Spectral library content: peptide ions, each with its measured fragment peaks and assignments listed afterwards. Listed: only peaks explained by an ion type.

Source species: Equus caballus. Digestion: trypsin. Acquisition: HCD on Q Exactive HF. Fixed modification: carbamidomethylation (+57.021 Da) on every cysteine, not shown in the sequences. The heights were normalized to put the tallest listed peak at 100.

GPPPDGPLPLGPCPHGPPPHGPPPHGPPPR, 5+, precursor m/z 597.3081
252.136 ... 28 "b3"
268.167 ... 18 "int GPL"
270.109 ... 19 "int PDG"
310.143 ... 18 "int PPD"
427.737 ... 35 "y8(2+)"
464.214 ... 21 "b5"
466.280 ... 31 "y4"
476.264 ... 48 "y9(2+)"
504.774 ... 46 "y10(2+)"
521.238 ... 46 "b6"
523.302 ... 52 "y5"
576.636 ... 19 "y17(3+)"
577.301 ... 52 "int PPDGPL"
662.328 ... 23 "y19(3+)"
670.356 ... 29 "y13(2+)"
681.339 ... 74 "y20(3+)"
718.883 ... 39 "y14(2+)"
719.033 ... 30 "y21(3+)"
731.374 ... 44 "b8"
747.396 ... 55 "y15(2+)"
751.385 ... 100 "y22(3+)"
757.413 ... 46 "y7"
854.466 ... 60 "y8"
864.449 ... 37 "y17(2+)"
951.519 ... 44 "y9"
1008.541 ... 55 "y10"
1021.505 ... 22 "y20(2+)"
Assignment confidence: 0.99